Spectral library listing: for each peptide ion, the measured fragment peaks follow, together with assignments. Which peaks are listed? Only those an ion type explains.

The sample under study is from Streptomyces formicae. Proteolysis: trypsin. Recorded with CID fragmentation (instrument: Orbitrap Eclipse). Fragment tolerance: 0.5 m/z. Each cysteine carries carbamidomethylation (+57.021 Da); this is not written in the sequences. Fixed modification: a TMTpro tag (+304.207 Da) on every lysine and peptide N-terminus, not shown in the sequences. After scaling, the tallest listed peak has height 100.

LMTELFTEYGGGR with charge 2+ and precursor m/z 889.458
390.20	14	a1
418.27	35	b1
509.27	36	y5
650.40	17	b3
739.21	17	y7
779.49	45	b4
880.40	20	precursor-H2O²⁺
999.50	32	y9
1000.48	11	y9+i
1039.59	28	b6
1128.54	21	y10
1229.61	49	y11
1251.68	13	b8-H2O
1269.69	34	b8
1360.59	100	y12
1361.57	12	y12+i
How sure: very strong

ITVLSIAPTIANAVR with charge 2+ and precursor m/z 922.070
390.33	11	a1
418.34	33	b1
501.45	6	b2-H2O
519.36	18	b2
530.38	4	y5
590.49	6	a3
600.48	14	b3-H2O
618.48	38	b3
731.57	49	b4
800.58	25	b5-H2O
818.57	24	b5
824.55	4	y8-NH3
841.56	63	y8
842.47	8	y8+i
912.60	60	y9
913.58	15	y9+i
931.62	8	b6
1002.73	47	b7
1003.75	5	b7+i
1025.64	22	y10
1026.63	4	y10+i
1112.71	71	y11
1113.71	8	y11+i
1225.81	66	y12
1226.74	9	y12+i
1296.03	4	b10-H2O
1324.85	25	y13
1325.82	5	y13+i
1425.93	100	y14
1426.89	19	y14+i
1668.97	7	b14
How sure: very strong